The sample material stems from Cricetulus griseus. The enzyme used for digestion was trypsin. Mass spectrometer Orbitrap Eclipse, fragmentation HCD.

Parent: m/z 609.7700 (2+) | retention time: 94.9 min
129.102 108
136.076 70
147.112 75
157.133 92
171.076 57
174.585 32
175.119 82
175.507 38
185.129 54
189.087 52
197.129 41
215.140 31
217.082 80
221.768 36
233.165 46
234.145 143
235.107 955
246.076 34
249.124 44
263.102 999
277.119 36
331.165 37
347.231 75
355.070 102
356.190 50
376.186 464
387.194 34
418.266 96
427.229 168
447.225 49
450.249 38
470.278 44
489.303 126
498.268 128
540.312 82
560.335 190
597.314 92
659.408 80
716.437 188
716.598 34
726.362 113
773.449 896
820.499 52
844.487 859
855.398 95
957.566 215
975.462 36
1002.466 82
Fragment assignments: 175.12 (y1 +R); 450.25 (y3 +FQ); 597.31 (y4 +F); 726.36 (y5 +E); 855.40 (y6 +E); 1002.47 (y7 +F); 217.08 (b2 +TD); 189.09 (a2)
Call: TDFEEFFQR
Confidence in the match: 90%
Alternative assignments: none in contention
Mods: none | Calculated mass: 1217.5353 Da | Precursor error: -8.1 ppm | Share of listed intensity explained: 8% | Bond coverage: 6 of 8 | Order not fixed by the main ion series: T1-D2, F7-Q8
Likely co-fragmented peptide: DFLAGGVAAAISK/2 at m/z 610.34, with 147.11 (y1); 234.15 (y2); 263.10 (b2); 347.23 (y3); 376.19 (b3); 418.27 (y4); 447.23 (b4); 489.30 (y5); 659.41 (y7); 773.45 (y9); 844.49 (y10); 957.57 (y11)